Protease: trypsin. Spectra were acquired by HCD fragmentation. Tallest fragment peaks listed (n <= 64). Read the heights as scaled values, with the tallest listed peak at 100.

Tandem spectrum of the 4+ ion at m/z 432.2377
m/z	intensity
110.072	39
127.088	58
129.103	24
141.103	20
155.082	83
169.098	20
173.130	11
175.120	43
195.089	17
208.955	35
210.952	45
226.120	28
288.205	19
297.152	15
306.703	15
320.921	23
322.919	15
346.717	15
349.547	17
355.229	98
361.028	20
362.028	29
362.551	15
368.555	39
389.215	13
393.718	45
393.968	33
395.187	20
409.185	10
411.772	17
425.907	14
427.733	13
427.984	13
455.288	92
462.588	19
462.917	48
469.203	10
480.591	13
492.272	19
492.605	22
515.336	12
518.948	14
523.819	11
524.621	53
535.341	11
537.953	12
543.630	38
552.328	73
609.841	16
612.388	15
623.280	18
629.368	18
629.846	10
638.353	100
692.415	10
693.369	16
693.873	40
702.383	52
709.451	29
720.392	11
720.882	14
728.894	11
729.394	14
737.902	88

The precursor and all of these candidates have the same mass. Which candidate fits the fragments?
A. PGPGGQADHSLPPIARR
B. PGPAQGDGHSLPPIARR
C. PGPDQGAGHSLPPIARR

Answer: B (PGPAQGDGHSLPPIARR). The b and y ion matches total 16 for A, 21 for B and 19 for C.

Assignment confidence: very strong, 99%
Peak annotations: imm. H at 110.072, a2 at 127.088, internal-PA-CO at 141.103, b2 at 155.082, internal-PA at 169.098, y1 at 175.120, internal-GH at 195.089, internal-GPA at 226.120, y5++ at 306.703, y6-NH3++ at 346.717, y9+++ at 349.547, y6++ at 355.229, y10+++ at 368.555, y15++++ at 393.718, y15++++ M+1 at 393.968, b9++ at 409.185, y7++ at 411.772, y12+++ at 425.907, parent-H2O++++ at 427.733, parent-NH3++++ at 427.984, y8++ at 455.288, y14+++ at 492.272, y14+++ M+1 at 492.605, y9++ at 523.819, y15+++ at 524.621, internal-PPIAR at 535.341, y16+++ at 543.630, y10++ at 552.328, y11++ at 609.841, b7 at 623.280, y12-NH3++ at 629.846, y12++ at 638.353, y13-NH3++ at 693.873, y13++ at 702.383, y6 at 709.451, y14-H2O++ at 728.894, y14-NH3++ at 729.394, y14++ at 737.902